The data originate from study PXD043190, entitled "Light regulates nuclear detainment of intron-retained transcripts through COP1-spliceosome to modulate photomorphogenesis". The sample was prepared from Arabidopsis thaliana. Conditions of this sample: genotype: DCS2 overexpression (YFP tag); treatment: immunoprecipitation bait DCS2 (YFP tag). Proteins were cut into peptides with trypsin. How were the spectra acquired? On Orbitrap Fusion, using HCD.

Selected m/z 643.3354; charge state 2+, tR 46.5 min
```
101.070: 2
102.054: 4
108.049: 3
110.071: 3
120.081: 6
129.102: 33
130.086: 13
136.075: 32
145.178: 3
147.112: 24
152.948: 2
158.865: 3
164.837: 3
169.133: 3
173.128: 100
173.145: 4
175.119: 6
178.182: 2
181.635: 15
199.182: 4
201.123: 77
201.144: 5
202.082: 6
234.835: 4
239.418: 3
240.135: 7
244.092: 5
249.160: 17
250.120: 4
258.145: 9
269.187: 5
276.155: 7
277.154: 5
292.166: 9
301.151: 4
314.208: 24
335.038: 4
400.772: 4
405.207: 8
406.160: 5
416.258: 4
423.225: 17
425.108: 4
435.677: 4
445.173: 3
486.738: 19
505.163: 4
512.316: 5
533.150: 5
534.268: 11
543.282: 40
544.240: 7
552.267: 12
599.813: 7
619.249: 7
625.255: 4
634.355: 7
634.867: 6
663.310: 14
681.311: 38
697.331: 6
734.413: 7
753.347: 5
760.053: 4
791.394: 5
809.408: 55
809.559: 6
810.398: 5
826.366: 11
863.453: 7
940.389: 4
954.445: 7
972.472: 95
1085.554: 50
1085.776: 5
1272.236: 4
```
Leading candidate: SLLYKEEFEK
Confidence: secure
Mods: none
Error: -3.0 ppm
Bond coverage: 8 of 9
Observed mass: 1284.656 Da
Peptide ends: one end was not made by the enzyme
Explained peaks: 147.11 is y1, 276.16 is y2, 423.23 is y3, 552.27 is y4, 681.31 is y5, 809.41 is y6, 405.21 is y6^2+, 972.47 is y7, 486.74 is y7^2+, 1085.55 is y8, 543.28 is y8^2+, 201.12 is b2, 314.21 is b3, 734.41 is b6, 863.45 is b7, 129.10 is y1-H2O, 130.09 is y1-NH3, 258.15 is y2-H2O, 663.31 is y5-H2O, 791.39 is y6-H2O, 954.45 is y7-H2O, 534.27 is y8-H2O^2+, 173.13 is a2, 249.16 is LY-CO internal, 277.15 is LY internal, 292.17 is YK internal, 406.16 is EEF internal, 102.05 is imm E, 120.08 is imm F, 136.08 is imm Y